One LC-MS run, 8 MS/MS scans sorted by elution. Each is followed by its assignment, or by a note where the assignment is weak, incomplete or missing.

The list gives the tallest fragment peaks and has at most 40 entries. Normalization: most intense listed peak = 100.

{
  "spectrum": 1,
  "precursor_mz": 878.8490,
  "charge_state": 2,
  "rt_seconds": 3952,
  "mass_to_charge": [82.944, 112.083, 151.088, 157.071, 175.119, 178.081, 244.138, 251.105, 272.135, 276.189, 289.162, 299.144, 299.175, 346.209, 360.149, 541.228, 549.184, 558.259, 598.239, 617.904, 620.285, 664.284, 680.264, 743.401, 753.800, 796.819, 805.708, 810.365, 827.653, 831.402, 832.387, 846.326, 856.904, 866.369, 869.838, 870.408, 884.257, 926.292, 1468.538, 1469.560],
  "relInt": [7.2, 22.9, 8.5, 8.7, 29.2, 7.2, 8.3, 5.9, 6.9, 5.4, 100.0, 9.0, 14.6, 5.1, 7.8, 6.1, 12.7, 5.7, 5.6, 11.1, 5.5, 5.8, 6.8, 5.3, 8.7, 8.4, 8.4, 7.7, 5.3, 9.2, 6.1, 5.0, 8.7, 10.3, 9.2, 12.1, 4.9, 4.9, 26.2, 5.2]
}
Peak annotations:
ion	m/z
y1	175.119
y2	289.162
y5	558.259
y8	831.402
y12(2+)	680.264
y13(2+)	753.800
b2	251.105
b7	926.292
b13	1468.538
y2-17	272.135
y5-17	541.228
precursor-18(2+)	869.838
Candidate peptides:
1) SYFEMMDSSVPGDNR plus a sodium ion in place of a proton (+21.982 Da), site not determined - tentative, 40%

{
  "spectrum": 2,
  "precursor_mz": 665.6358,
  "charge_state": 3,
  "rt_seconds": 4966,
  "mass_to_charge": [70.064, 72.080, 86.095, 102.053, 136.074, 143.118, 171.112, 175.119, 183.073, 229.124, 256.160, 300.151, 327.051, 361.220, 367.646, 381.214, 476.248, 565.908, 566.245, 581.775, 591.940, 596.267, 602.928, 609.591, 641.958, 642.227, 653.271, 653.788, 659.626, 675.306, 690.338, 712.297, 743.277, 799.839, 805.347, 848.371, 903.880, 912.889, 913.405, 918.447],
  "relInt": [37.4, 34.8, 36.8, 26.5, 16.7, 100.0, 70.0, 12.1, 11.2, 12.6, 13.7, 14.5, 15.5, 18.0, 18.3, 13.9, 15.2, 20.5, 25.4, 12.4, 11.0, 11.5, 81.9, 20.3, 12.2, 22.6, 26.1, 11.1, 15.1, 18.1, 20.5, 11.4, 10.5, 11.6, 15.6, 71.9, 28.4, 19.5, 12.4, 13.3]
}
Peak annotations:
ion	m/z
y1	175.119
y3	361.220
y4	476.248
y6	690.338
y10(2+)	581.775
y14(2+)	799.839
y15(2+)	848.371
y16(2+)	912.889
b2	171.112
b3	300.151
y16-18(2+)	903.880
a2	143.118
precursor-18(3+)	659.626
imm. P	70.064
imm. V	72.080
imm. L/I	86.095
imm. E	102.053
Candidate peptides:
1) AVEPLADVLEDDDVDSVR plus a calcium ion in place of two protons (+37.947 Da), site not determined - tentative, 40%

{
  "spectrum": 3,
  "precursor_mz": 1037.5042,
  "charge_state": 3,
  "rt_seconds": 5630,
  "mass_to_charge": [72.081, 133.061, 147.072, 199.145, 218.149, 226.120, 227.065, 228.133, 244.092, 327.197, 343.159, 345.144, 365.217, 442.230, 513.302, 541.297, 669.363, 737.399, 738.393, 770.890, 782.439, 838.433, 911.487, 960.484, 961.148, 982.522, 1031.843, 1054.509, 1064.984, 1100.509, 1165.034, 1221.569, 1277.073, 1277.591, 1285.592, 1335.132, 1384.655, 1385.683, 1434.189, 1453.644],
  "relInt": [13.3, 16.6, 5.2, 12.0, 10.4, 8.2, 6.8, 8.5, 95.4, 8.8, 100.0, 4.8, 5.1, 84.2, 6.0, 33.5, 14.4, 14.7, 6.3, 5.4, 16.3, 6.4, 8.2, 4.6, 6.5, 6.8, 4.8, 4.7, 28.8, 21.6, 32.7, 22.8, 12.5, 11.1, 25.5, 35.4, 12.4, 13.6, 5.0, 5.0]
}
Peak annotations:
ion	m/z
y2	218.149
y3	365.217
y6	737.399
y7	838.433
y13	1453.644
y20(2+)	1064.984
y21(2+)	1100.509
y22(2+)	1165.034
y23(2+)	1221.569
y24(2+)	1285.592
y25(2+)	1335.132
y26(2+)	1384.655
y27(2+)	1434.189
b2	244.092
b3	343.159
b4	442.230
b5	541.297
b6	669.363
b7	782.439
b8	911.487
b9	982.522
y24-17(2+)	1277.073
b2-17	227.065
a5	513.302
precursor-17(3+)	1031.843
internal VV	199.145
internal PQ	226.120
internal QV	228.133
imm. V	72.081
Candidate peptides:
1) DQVVVQIEAPGLEGTVGAQDDETPQFFAK and a sodium ion in place of a proton (+21.982 Da), position not fixed by the fragments - tentative, 40%

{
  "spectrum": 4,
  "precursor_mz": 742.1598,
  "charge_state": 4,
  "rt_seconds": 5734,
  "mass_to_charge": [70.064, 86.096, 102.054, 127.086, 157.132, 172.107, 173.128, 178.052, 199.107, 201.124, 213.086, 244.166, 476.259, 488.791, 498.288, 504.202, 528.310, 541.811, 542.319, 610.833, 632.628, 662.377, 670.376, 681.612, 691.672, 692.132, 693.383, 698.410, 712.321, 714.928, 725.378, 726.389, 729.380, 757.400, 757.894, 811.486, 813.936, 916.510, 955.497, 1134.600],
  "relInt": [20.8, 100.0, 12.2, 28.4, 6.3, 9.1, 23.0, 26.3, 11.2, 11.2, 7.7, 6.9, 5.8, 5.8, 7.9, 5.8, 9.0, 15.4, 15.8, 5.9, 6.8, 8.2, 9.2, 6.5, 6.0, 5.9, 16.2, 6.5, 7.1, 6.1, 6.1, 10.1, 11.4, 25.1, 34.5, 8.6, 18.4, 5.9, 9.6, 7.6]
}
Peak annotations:
ion	m/z
y2	244.166
y5	528.310
y10(2+)	541.811
y15(2+)	757.400
y16(2+)	813.936
y21(2+)	1134.600
y26(4+)	692.132
b2	201.124
b5	498.288
b7	698.410
b8	811.486
b12(2+)	670.376
y18-17(2+)	955.497
a2	173.128
internal PT	199.107
internal DP	213.086
imm. P	70.064
imm. L/I	86.096
imm. E	102.054
Candidate peptides:
1) LSPTVSIIDIEK[Carbamyl]LGTASDPKDTIVGQPK - doubtful, 35%

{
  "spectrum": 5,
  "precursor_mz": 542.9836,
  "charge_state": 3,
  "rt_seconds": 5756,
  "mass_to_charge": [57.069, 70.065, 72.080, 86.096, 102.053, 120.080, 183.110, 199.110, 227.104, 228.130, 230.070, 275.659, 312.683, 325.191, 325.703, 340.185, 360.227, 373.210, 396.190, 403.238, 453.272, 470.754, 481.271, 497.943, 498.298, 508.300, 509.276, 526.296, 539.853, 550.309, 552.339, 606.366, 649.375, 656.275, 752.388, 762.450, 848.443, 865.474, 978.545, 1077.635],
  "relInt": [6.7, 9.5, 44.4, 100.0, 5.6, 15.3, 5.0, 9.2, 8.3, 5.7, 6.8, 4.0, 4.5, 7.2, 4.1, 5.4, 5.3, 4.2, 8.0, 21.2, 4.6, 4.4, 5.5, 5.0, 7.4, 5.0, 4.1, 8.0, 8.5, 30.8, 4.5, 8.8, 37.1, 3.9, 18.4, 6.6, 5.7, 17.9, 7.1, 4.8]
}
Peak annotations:
ion	m/z
y3	403.238
y4	550.309
y4(2+)	275.659
y5	649.375
y5(2+)	325.191
y6	762.450
b3	228.130
b6	526.296
b8	752.388
b9	865.474
b10	978.545
b11	1077.635
b5-17	396.190
b6-17	509.276
b9-17	848.443
a6	498.298
internal LPE	340.185
internal IVF	360.227
internal PELIV	552.339
imm. P	70.065
imm. V	72.080
imm. L/I	86.096
imm. E	102.053
imm. F	120.080
Candidate peptides:
1) LGGNALPELIVFGK[Carbamyl]R - fairly confident, 90%

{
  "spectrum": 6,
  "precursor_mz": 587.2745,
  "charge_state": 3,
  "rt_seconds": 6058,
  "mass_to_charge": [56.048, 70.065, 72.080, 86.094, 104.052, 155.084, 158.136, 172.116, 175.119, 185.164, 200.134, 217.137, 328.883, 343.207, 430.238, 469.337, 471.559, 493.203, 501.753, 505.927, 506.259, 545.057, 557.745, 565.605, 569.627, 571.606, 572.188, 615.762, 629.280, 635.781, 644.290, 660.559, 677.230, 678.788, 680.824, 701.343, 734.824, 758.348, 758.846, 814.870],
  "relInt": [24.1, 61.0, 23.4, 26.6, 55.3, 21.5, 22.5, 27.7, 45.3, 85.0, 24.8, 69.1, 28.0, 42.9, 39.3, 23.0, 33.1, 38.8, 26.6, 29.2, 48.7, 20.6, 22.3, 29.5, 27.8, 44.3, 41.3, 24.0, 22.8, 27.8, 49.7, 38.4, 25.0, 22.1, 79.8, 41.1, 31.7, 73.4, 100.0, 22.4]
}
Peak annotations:
ion	m/z
y1	175.119
y3	343.207
y4	430.238
y11(2+)	644.290
y13(2+)	758.348
y11-17(2+)	635.781
a2	217.137
imm. P	70.065
imm. V	72.080
imm. L/I	86.094
imm. M	104.052
y13(2+) 13C	758.846
Candidate peptides:
1) MLDLPVYDLMTSPAR and a calcium ion in place of two protons (+37.947 Da), position not fixed by the fragments - tentative, 40%

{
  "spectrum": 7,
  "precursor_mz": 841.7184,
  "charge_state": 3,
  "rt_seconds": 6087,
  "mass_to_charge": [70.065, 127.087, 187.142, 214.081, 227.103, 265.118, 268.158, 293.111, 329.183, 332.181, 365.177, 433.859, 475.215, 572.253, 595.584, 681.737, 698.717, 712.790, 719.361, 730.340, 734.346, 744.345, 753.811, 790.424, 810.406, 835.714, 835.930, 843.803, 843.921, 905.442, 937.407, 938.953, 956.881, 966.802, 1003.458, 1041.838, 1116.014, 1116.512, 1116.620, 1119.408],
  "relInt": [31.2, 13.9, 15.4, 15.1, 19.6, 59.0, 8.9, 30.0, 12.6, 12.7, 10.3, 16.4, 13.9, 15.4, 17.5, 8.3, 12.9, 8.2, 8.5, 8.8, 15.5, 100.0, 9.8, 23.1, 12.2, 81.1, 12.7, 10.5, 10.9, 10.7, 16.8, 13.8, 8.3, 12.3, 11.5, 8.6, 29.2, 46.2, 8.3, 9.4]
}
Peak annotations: no assignments
Candidate peptides: no confident match

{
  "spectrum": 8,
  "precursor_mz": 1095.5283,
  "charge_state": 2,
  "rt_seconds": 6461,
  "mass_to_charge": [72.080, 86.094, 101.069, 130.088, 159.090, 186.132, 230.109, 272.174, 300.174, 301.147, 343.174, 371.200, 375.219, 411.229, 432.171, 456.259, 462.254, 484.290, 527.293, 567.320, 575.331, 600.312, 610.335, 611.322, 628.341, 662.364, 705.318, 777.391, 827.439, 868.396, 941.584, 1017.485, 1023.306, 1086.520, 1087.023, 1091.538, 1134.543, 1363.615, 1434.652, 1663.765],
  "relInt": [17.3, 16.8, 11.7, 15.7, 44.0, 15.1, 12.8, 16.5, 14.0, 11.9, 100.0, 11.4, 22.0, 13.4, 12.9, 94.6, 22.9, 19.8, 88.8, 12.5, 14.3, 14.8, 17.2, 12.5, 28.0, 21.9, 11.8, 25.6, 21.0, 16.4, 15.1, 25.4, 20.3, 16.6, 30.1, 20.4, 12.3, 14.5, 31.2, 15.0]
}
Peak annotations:
ion	m/z
y3	375.219
y4	462.254
y5	575.331
y6	662.364
y7	777.391
y10	1134.543
y12	1363.615
y13	1434.652
y15	1663.765
y18(2+)	1017.485
b2	343.174
b3	456.259
b4	527.293
b5	628.341
b7	827.439
y1-17	130.088
b5-18	610.335
precursor-18(2+)	1086.520
precursor-17(2+)	1087.023
internal ATQ	301.147
imm. L/I	86.094
imm. Q	101.069
imm. W	159.090
Candidate peptides:
1) [Carbamyl]-LWLATQADNDEIDSLSDLK - fairly confident, 90%

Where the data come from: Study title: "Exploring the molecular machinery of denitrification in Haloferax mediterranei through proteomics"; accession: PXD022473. The sample originates from Haloferax mediterranei ATCC 33500. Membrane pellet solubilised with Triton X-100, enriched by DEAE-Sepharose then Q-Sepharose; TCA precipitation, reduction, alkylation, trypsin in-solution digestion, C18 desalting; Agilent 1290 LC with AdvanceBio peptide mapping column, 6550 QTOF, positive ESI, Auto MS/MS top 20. Sample details: strain: R-4 (ATCC 33500); material: membrane fraction (detergent micelles); genotype: wild type; treatment: anaerobic with 50 mM nitrate (denitrifying); time: 6 days anaerobic incubation; medium: 20% salt water with 0.5% yeast extract; extract: Triton X-100 solubilised membrane proteins; method: reversed-phase peptide LC, positive ESI QTOF, Auto MS/MS. For digestion, trypsin was used. Fragmented by CID.